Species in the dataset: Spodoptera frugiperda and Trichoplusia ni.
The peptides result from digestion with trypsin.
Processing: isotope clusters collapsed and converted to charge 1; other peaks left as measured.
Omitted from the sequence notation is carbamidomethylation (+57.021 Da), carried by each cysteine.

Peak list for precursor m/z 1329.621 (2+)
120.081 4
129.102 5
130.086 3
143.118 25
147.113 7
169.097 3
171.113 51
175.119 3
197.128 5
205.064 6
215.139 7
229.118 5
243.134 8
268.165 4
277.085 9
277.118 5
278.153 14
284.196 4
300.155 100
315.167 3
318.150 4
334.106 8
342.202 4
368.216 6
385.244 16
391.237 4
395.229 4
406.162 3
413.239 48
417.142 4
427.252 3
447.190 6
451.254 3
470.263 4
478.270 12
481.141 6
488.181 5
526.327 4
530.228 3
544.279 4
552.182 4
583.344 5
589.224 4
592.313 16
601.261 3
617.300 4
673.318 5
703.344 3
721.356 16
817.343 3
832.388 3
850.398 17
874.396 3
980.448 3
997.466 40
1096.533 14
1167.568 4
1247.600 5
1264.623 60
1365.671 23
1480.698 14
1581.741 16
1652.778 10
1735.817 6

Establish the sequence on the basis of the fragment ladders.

The precursor ion (m/z 1329.621, charge 2+) has a neutral mass of 2657.227 Da.

Reading the y ions from the C-terminus, with water plus a proton (19.018) as the start:
y1 147.113: +128.095 = K
y2 278.153: +131.040 = M
y3 391.237: +113.084 = L/I
y4 478.270: +87.033 = S
y5 592.313: +114.043 = N
y6 721.356: +129.043 = E
y7 850.398: +129.042 = E
y8 997.466: +147.068 = F
y9 1096.533: +99.067 = V
y10 1167.568: +71.035 = A
y11 1264.623: +97.055 = P
y12 1365.671: +101.048 = T
y13 1480.698: +115.027 = D
y14 1581.741: +101.043 = T
y15 1652.778: +71.037 = A
What is left from the last y ion to MH+: 1005.46 = an unread stretch

b series read N-terminus first; origin at a proton (1.007):
b2 171.113: +170.106 = perhaps A + V, or G + L/I (order unknown)
b3 300.155: +129.042 = E
b4 413.239: +113.084 = L/I
b5 526.327: +113.088 = L/I
b6 583.344: +57.017 = G

Across the two ladders, b 583.344 to the complement of y 1652.778: 423.12 = an unread stretch

Combined: <gap 170.106>ELLG<gap 423.12>ATDTPAVFEENSLMK. These steps give only the mass of each gap. L stands for leucine or isoleucine, which have the same mass.

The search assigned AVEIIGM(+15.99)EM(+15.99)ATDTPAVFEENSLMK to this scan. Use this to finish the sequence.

AV weighs 170.106, for the gap of 170.106.
M(+15.99)EM(+15.99) weighs 423.113, for the gap of 423.12.
Its calculated mass is 2657.227 Da, and the precursor gives 2657.227.

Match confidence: firm
Annotation: y1 (147.113) | y2 (278.153) | y3 (391.237) | y4 (478.270) | y5 (592.313) | y6 (721.356) | y7 (850.398) | y8 (997.466) | y9 (1096.533) | y10 (1167.568) | y11 (1264.623) | y12 (1365.671) | y13 (1480.698) | y14 (1581.741) | y15 (1652.778) | b2 (171.113) | b3 (300.155) | b4 (413.239) | b5 (526.327) | b6 (583.344) | y1-H2O (129.102) | y1-NH3 (130.086) | y6-H2O (703.344) | y7-H2O (832.388) | y11-NH3 (1247.600) | y16-CH4SO (1735.817) | b4-H2O (395.229) | a2 (143.118) | a4 (385.244) | PA internal (169.097) | GM(+15.99) internal (205.064) | EI-CO internal (215.139) | VE internal (229.118) | EI internal (243.134) | PAV internal (268.165) | M(+15.99)E internal (277.085) | FE internal (277.118) | IIG internal (284.196) | NSL internal (315.167) | IGM(+15.99) internal (318.150) | GM(+15.99)E internal (334.106) | VEI internal (342.202) | FEE internal (406.162) | IGM(+15.99)E internal (447.190) | GM(+15.99)EM(+15.99) internal (481.141) | PAVFE internal (544.279) | PAVFEE internal (673.318) | imm(F) (120.081)